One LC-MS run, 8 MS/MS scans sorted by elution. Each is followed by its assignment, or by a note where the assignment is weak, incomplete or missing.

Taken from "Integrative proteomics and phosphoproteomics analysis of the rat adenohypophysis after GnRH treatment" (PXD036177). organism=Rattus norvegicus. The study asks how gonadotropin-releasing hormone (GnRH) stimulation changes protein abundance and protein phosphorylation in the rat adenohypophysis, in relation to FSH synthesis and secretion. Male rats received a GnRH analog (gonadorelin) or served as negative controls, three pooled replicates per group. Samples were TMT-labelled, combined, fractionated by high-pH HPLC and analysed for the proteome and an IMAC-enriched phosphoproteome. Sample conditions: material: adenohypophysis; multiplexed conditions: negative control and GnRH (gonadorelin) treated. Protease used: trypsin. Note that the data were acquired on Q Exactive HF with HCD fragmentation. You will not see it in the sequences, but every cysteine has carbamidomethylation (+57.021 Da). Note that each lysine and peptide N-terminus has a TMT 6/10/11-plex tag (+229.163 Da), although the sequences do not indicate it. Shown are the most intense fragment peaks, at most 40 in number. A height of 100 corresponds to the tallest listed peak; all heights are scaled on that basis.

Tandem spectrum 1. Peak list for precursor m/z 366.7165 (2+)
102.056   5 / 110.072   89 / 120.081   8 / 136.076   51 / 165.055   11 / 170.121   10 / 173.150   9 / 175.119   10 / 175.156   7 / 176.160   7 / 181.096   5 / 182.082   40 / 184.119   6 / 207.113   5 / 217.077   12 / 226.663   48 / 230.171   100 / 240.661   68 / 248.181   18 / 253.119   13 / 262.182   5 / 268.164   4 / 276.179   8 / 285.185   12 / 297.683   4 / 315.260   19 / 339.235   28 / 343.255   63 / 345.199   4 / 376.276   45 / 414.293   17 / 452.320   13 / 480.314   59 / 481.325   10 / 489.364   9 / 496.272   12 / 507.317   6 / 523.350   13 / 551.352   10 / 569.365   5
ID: no peptide assigned

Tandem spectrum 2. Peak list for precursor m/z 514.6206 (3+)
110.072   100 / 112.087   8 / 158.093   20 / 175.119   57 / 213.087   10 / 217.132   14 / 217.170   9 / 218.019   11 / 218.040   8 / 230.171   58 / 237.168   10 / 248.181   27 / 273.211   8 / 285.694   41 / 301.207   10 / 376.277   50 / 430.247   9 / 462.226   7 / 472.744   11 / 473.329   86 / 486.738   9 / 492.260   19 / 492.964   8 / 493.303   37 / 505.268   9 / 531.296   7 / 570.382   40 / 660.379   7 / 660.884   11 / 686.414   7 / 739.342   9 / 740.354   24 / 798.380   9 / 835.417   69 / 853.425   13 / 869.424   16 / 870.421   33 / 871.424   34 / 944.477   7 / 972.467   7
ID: unidentified

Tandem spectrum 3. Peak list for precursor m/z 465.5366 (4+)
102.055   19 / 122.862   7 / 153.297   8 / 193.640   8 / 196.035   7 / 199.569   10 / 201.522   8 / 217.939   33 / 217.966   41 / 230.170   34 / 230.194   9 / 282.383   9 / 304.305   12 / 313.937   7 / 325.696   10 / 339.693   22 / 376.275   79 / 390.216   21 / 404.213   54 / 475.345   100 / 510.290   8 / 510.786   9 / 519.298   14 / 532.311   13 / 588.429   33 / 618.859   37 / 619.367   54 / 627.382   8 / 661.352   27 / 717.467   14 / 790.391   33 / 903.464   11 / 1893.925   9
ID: unknown

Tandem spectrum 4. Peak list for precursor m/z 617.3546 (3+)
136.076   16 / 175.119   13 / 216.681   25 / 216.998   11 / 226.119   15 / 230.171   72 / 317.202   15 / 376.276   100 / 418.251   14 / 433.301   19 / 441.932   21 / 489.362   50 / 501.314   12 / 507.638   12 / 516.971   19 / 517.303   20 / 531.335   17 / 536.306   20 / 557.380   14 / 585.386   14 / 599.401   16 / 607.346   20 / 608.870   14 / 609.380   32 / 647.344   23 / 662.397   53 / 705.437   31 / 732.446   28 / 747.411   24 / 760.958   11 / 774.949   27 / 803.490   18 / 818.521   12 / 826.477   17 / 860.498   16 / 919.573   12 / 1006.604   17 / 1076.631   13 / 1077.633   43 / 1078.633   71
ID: RPPTGSAGAPGDLGIVR
How sure: uncertain
Peak labels: 175.12 [y1+], 557.38 [y5+], 826.48 [y8+], 647.34 [b12++], 230.17 [whole tag]

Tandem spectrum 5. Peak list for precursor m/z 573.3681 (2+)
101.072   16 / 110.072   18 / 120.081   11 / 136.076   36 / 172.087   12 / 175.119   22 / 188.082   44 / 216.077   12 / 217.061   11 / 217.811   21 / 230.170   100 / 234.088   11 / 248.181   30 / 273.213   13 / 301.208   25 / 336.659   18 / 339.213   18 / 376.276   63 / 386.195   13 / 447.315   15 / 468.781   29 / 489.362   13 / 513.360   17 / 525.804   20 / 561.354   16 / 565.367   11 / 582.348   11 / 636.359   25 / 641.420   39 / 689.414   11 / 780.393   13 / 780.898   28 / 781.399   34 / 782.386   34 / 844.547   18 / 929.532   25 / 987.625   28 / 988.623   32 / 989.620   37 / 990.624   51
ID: unassigned

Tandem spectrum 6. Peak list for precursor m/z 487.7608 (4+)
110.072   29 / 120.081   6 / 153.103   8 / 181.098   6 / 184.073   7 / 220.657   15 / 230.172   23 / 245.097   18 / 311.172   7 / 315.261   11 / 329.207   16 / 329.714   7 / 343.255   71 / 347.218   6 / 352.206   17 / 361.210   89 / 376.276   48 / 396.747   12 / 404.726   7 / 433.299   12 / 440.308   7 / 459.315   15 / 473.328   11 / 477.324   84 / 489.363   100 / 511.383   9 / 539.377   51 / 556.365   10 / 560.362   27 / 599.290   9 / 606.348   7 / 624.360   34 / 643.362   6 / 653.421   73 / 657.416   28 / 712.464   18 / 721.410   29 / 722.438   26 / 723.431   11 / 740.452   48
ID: VVQHFVHCIETHGR
How sure: uncertain
Peak labels: 599.29 [y5+], 556.37 [b3+], 347.22 [b4++], 110.07 [immonium H], 120.08 [immonium F], 230.17 [whole tag]

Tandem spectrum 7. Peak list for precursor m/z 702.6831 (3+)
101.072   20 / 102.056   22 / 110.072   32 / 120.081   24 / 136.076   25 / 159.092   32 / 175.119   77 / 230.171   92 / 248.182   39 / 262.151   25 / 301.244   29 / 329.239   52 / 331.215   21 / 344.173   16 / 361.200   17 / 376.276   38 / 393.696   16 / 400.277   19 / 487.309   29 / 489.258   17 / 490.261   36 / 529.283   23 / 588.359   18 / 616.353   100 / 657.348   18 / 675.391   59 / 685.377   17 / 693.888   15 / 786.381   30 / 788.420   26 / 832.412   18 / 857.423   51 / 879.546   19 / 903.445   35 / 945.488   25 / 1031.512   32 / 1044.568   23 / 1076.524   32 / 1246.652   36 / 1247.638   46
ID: no reliable match

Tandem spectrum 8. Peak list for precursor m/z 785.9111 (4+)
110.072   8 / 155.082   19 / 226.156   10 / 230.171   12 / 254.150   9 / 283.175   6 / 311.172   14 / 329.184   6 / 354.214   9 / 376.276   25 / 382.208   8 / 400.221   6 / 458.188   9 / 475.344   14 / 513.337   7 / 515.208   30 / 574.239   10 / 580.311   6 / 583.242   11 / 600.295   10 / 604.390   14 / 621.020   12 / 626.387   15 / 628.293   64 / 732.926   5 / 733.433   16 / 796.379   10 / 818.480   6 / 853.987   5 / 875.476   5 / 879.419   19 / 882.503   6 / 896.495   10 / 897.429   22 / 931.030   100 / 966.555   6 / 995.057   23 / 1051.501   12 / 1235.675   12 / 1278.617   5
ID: M[Oxidation]HDYDGNSLLDGLELSTAITHVHK
How sure: uncertain
Peak labels: 376.28 [y1+], 513.34 [y2+], 732.93 [y11++], 875.48 [y14++], 583.24 [b8++], 574.24 [b8-H2O++], 110.07 [immonium H], 230.17 [whole tag]